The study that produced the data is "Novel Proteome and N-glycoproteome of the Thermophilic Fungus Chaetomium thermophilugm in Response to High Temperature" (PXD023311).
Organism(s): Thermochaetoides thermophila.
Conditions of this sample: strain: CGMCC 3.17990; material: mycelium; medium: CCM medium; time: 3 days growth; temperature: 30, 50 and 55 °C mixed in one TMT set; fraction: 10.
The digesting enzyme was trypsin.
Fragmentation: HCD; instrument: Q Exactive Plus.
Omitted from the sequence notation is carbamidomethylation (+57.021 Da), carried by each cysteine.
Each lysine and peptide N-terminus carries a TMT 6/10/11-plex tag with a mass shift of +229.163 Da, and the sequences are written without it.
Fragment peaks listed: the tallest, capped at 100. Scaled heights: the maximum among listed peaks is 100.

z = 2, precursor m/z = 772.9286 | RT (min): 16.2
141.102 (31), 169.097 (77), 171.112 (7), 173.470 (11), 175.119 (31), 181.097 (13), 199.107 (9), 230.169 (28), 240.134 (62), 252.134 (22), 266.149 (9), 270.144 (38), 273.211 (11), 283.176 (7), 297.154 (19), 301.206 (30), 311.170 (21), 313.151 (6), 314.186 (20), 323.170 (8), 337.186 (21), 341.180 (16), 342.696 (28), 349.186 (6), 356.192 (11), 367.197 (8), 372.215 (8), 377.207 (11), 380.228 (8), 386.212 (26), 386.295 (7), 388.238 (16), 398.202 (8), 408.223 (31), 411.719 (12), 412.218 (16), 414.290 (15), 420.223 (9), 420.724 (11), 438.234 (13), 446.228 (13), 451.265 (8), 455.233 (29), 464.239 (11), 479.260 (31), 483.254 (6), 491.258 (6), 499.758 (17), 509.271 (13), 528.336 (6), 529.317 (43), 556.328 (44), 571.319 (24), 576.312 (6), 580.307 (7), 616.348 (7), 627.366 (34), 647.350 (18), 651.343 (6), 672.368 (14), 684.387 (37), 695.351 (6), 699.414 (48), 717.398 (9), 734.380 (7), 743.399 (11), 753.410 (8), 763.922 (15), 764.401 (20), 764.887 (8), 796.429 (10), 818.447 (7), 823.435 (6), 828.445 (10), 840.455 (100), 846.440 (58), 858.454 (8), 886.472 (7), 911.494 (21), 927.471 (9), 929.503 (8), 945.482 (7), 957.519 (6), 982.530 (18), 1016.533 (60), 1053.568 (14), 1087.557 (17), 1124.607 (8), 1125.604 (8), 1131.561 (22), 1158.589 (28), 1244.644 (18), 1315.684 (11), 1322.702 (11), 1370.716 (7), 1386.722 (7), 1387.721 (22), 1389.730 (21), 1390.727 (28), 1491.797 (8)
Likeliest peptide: AIDSTEPSQVIR
Match confidence: 99%
Mods: only the fixed ones | Elemental formula: C63[13C]4H114N17[15N]O23 | Calculated monoisotopic mass: 1543.8409 Da | Intensity explained: 27% | Bond coverage: 8 of 11 | Source protein: E3 ubiquitin-protein ligase PEP5 (CTHT_0015500, G0S204) | Position in protein: 411-422 | Organism: Chaetomium thermophilum | Observed mass: 1543.843 Da | Residues the ladder does not order: P7-Q9, V10-I11
Peak assignments:
- 1016.533: y9
- 846.440: b6
- 699.414: y6
- 529.317: b3
- 175.119: y1
- 301.206: b1
- 1158.589: b9
- 230.169: whole tag
- 1131.561: y10
- 911.494: y8-H2O
- 1244.644: y11
- 412.218: internal-PSQV
- 414.290: b2
- 763.922: p-H2O 2+
- 273.211: a1
- 717.398: b5
- 929.503: y8
- 818.447: a6
- 386.295: a2
- 616.348: b4
- 313.151: internal-PSQ